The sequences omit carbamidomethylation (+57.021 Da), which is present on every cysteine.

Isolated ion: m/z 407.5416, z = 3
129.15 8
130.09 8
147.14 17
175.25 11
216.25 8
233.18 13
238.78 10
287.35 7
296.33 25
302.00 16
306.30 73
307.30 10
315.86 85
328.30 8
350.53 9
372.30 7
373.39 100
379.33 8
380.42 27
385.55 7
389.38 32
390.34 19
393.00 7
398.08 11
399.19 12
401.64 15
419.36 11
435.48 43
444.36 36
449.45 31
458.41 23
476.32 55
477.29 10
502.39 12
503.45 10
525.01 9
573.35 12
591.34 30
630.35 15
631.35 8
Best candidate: SKEVWDGLMR
P(correct): 99%
Other contenders: none
Calculated monoisotopic mass: 1219.6019 Da
Error: +0.8 ppm
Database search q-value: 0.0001
From protein: TROVE domain-containing protein (A0A8W8IDA9)
Organism: Magallana gigas
Precursor neutral mass: 1219.603 Da
Residues the ladder does not order: S1-K2, E3-V4
Peak labels: 373.39 b6++, 315.86 b5++, 306.30 y2, 476.32 y4, 444.36 b4, 389.38 y6++, 449.45 b8-H2O++, 591.34 y5, 380.42 y6-H2O++, 296.33 y5++, 458.41 b8++ or y4-H2O, 630.35 b5, 573.35 y5-H2O, 419.36 y3, 175.25 y1, 477.29 y4 isotope, 238.78 y4++, 631.35 b5 isotope, 216.25 b2, 287.35 y5-H2O++, 393.00 b7-H2O++

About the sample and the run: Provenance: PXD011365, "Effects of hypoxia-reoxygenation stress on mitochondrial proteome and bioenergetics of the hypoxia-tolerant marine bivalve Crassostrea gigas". The sample analysed here came from Magallana gigas. Experimental condition: material: gill mitochondria; extract: phosphoprotein-enriched mitochondrial proteins. Enzyme: trypsin. Fragmentation | CID. Low-resolution MS/MS; allow 0.5 m/z on fragment masses.